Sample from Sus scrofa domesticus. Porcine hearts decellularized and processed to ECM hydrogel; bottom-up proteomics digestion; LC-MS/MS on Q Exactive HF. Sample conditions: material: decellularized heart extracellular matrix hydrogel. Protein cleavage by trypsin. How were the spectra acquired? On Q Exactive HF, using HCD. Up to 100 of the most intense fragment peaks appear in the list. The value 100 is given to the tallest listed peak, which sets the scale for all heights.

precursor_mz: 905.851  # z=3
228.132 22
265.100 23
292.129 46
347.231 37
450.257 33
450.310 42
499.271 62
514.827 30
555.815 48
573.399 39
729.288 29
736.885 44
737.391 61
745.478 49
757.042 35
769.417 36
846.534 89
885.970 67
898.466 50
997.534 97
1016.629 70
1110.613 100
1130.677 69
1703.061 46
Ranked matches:
* (+57.02)-VKLDQAGEVLYQALNAVTTAILTVK	40%
* VK(+57.02)LDQAGEVLYQALNAVTTAILTVK	10%
Fragment annotation (first sequence): 1110.613 -> b10 | 997.534 -> b9 | 846.534 -> y8 | 1016.629 -> y10 | 1130.677 -> y11 | 885.970 -> b16++ | 499.271 -> b9++ | 737.391 -> b13++ isotope | 898.466 -> b8 | 745.478 -> y7 | 555.815 -> b10++ | 292.129 -> YQ internal | 736.885 -> b13++ | 573.399 -> y5 | 347.231 -> y3 | 769.417 -> b7